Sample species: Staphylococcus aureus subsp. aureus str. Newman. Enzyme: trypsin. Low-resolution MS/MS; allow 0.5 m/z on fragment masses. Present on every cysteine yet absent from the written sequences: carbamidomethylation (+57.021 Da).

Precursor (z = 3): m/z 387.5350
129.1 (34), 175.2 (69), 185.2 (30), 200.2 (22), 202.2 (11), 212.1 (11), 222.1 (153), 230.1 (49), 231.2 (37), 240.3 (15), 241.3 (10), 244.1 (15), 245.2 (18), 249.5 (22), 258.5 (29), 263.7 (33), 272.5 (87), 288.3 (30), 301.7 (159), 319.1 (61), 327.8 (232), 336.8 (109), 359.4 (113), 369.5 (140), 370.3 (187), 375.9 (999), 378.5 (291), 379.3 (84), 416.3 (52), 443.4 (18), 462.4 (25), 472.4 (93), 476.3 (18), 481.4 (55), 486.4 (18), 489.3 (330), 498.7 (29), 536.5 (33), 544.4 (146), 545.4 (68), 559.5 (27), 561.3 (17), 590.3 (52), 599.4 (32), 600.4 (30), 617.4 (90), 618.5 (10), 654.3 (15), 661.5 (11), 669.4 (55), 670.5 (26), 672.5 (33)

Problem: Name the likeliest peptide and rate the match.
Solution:
- AKDQTQINDK (confidence 0.99)

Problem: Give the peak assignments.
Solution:
200.2 b2
222.1 b4(2+)
272.5 b5(2+)
327.8 b6-H2O(2+)
336.8 b6(2+)
375.9 y3
472.4 y8-H2O(2+) or y4-NH3
481.4 y8(2+)
489.3 y4
544.4 b5
617.4 y5
618.5 y5 M+1
672.5 b6

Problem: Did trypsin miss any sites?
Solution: It contains 1, located after K2.